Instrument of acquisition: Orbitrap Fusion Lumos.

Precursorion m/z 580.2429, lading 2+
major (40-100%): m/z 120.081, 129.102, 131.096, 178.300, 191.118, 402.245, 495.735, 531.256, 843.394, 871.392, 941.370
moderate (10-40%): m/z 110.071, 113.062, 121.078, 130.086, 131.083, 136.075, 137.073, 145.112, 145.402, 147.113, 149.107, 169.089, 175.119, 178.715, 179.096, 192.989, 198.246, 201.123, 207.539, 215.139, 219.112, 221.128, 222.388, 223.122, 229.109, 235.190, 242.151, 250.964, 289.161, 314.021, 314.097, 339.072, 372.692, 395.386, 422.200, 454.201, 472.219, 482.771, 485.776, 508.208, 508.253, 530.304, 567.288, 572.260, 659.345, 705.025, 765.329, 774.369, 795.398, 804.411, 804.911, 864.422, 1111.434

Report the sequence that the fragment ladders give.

The neutral mass calculated from the precursor m/z 580.2429 and charge 2+ is 1158.471 Da.

y ladder, read from the C-terminal end, beginning with water plus a proton (19.018):
y1 175.119: +156.101 = R
y2 289.161: +114.042 = N
y3 402.245: +113.084 = L/I
y4 530.304: +128.059 = Q
y5 659.345: +129.041 = E
y6 774.369: +115.024 = D
y7 941.370: +167.001 = S(+79.97)
Gap from the last y ion to MH+: 218.11 = tentatively A + F, order unknown

Result: <gap 218.11>S(ph)DEQLNR, incomplete where a mass is shown. L is written for L/I.

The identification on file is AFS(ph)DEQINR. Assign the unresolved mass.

218.11 = AF (calculated 218.106)
Peptide mass: 1158.471 Da (calculated).

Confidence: 99%
Peak assignments: immonium F 120.08, y1 175.12, a2 191.12, b2 219.11, int. QI 242.15, y2 289.16, y3 402.25, y7-98(2+) 422.20, y8-98(2+) 495.74, y4 530.30, p-98(2+) 531.26, y5 659.35, y6 774.37, y7-98 843.39, y7 941.37